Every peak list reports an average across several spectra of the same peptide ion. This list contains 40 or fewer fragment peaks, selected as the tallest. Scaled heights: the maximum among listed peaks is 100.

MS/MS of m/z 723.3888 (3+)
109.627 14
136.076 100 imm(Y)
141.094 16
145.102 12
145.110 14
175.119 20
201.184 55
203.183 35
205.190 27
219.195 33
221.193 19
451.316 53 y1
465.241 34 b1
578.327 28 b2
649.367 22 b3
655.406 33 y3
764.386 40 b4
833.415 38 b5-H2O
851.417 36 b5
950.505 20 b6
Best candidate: (+304.21)-C(+57.02)LADSVYGTELGFK(+304.21) - almost certain, 99%
Mods: an iTRAQ 8-plex tag on the N-terminus, carbamidomethylation on C1 and an iTRAQ 8-plex tag on K14 | Elemental formula: C83[13C]14H154N22[15N]2O29S | Share of listed intensity explained: 62% | Organism: Arabidopsis thaliana

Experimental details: Sample origin: Arabidopsis thaliana. Frag. method: HCD.